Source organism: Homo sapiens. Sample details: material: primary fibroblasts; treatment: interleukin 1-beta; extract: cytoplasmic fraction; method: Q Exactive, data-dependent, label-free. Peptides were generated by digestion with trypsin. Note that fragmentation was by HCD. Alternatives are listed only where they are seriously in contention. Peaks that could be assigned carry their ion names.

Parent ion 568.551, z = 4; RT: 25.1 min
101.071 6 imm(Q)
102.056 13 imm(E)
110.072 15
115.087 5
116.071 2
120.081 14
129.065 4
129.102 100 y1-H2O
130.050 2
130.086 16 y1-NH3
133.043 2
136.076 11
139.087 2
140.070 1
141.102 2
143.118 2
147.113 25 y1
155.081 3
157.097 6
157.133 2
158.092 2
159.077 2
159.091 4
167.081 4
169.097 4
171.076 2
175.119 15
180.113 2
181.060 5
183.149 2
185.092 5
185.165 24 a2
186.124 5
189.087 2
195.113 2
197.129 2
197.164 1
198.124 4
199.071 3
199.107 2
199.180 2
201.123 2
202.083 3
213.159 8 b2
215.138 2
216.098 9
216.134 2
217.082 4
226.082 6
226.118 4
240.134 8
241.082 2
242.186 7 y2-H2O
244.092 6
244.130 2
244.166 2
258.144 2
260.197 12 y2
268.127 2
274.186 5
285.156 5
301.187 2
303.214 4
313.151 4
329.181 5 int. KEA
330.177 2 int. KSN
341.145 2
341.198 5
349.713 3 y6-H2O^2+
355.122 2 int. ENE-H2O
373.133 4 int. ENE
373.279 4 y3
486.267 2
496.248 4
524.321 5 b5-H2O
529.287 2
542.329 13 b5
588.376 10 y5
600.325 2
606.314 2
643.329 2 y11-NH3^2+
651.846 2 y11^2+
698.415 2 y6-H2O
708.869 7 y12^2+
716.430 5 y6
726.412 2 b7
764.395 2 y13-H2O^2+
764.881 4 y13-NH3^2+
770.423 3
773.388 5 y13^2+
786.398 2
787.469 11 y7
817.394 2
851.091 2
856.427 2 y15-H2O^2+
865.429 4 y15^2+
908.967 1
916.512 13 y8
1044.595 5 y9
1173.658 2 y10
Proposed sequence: VLKSNPSENEEKEAQSQLIK
Match confidence: very strong, 99%
PTMs: none; Calculated monoisotopic mass: 2270.1754 Da; Share of listed intensity explained: 57%; Backbone bonds with an ion: 14 of 19; Source protein: DnaJ homolog subfamily C member 3 (DNAJC3, Q13217); Taxon: Homo sapiens; Observed mass: 2270.175 Da